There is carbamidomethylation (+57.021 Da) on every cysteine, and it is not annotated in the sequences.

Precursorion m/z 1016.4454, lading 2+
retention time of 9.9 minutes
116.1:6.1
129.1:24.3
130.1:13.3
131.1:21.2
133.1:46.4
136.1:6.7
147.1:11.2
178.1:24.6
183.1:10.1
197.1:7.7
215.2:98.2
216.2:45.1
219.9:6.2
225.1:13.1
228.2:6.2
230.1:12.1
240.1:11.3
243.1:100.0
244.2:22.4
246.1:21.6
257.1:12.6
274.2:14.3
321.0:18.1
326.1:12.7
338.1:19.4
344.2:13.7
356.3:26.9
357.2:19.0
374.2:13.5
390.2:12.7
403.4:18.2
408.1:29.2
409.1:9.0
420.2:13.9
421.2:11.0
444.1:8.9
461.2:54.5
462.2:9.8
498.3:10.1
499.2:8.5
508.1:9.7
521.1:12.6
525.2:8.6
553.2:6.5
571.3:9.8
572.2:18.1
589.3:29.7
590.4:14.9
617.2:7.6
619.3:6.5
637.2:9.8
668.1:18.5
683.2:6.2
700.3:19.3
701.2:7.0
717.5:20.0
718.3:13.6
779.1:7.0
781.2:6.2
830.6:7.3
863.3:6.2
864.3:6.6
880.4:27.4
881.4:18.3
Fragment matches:
147.1  y(1) +K
246.1  y(2) +V
374.2  y(3) +Q
461.2  y(4) +S
589.3  y(5) +Q
717.5  y(6) +Q
880.4  y(7) +Y
243.1  b(2) +EL
129.1  y(1)-H2O
228.2  y(2)-H2O
571.3  y(5)-H2O
700.3  y(6)-NH3
863.3  y(7)-NH3
225.1  b(2)-H2O
338.1  b(3)-H2O
498.3  b(4)-H2O
215.2  a(2)
136.1  Imm-Y
462.2  y(4) 13C
590.4  y(5) 13C
701.2  y(6)-NH3 13C
881.4  y(7) 13C
Peptide: ELLCCSMEEYQQSQVK
Certainty: secure
Other candidates: none in contention
Modifications: only the fixed ones | Elemental formula: C83H134N22O31S3 | Precursor mass error: +0.7 ppm | Explained intensity: 47% | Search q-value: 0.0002 | Residues the ladder does not order: E1-L2, L3-E9

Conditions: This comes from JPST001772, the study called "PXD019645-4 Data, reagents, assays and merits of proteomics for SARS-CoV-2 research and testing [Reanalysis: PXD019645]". The proteins underwent trypsin digestion. Instrument used: Orbitrap Fusion Lumos. Low-resolution MS/MS; allow 0.5 m/z on fragment masses.